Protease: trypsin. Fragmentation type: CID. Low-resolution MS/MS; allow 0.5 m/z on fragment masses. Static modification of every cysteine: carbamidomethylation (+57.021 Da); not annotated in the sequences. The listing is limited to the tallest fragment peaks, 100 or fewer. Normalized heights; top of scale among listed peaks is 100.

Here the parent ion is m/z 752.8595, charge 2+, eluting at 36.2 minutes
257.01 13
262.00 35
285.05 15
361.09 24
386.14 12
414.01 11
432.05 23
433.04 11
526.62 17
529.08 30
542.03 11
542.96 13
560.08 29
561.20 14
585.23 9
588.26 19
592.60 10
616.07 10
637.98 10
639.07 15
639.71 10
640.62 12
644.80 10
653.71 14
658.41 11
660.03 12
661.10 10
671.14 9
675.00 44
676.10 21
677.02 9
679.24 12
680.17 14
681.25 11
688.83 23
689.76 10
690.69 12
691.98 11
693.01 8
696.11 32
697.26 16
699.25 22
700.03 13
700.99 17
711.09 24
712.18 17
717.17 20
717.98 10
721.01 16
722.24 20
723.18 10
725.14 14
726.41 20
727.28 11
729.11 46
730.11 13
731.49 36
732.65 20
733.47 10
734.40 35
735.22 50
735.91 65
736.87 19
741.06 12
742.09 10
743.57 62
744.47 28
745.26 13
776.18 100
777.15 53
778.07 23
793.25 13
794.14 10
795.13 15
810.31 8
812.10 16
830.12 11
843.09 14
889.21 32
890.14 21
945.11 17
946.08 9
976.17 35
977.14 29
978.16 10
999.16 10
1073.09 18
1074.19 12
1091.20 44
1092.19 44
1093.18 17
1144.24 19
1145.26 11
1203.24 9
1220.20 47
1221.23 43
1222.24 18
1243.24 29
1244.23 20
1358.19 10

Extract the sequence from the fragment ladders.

In neutral form, the 2+ precursor at m/z 752.8595 has a mass of 1503.704 Da.

y ladder from the C-terminus, baseline water + proton = 19.018:
y2 262.00: +242.98 = a gap consistent with D + K/Q, or E + N, or G + W, or R + S
y3 361.09: +99.09 = V
y4 432.05: +70.96 = A
y5 560.08: +128.03 = K/Q
y6 675.00: +114.92 = D
y7 776.18: +101.18 = T
y8 889.21: +113.03 = L/I
y9 976.17: +86.96 = S
y10 1091.20: +115.03 = D
y11 1220.20: +129.00 = E
From the last y ion up to MH+: 284.51 = a gap consistent with F + H, or H + M(+15.99), or K/Q + R

The b series is read from the N-terminus and starts from a proton (1.007):
b ion 285.05: +284.04 = a gap consistent with F + H, or H + M(+15.99), or K/Q + R
b ion 414.01: +128.96 = E
b ion 529.08: +115.07 = D
b ion 616.07: +86.99 = S
b ion 729.11: +113.04 = L/I
b ion 830.12: +101.01 = T
b ion 945.11: +114.99 = D
b ion 1144.24: +199.13 = a gap consistent with A + K/Q
b ion 1243.24: +99.00 = V
Whole peptide (MH+, less water) minus the last b ion: 243.46 = a gap consistent with D + K/Q, or E + N, or G + W, or R + S

So far the sequence reads <gap 284.04>EDSLTD(K/Q)AV<gap 242.98>, with masses in place of the unread parts. L = Leu or Ile.

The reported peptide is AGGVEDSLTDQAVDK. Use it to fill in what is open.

- AGGV: calculated 284.148, observed 284.04
- DK: calculated 243.122, observed 242.98
Its calculated mass is 1503.705 Da, and the precursor gives 1503.704.

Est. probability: 99%
Fragment matches: 257.01 -> a(4), 262.00 -> y(2), 285.05 -> b(4), 361.09 -> y(3), 414.01 -> b(5), 432.05 -> y(4), 529.08 -> b(6), 542.03 -> y(5)-H2O, 560.08 -> y(5), 561.20 -> y(5) 13C, 616.07 -> b(7), 675.00 -> y(6), 676.10 -> y(6) 13C, 688.83 -> y(13)²⁺, 711.09 -> b(8)-H2O, 717.17 -> y(14)²⁺, 729.11 -> b(8), 730.11 -> b(8) 13C, 743.57 -> prec-H2O²⁺, 776.18 -> y(7), 777.15 -> y(7) 13C, 812.10 -> b(9)-H2O, 830.12 -> b(9), 889.21 -> y(8), 890.14 -> y(8) 13C, 945.11 -> b(10), 946.08 -> b(10) 13C, 976.17 -> y(9), 1091.20 -> y(10), 1144.24 -> b(12), 1145.26 -> b(12) 13C, 1220.20 -> y(11), 1221.23 -> y(11) 13C, 1243.24 -> b(13), 1244.23 -> b(13) 13C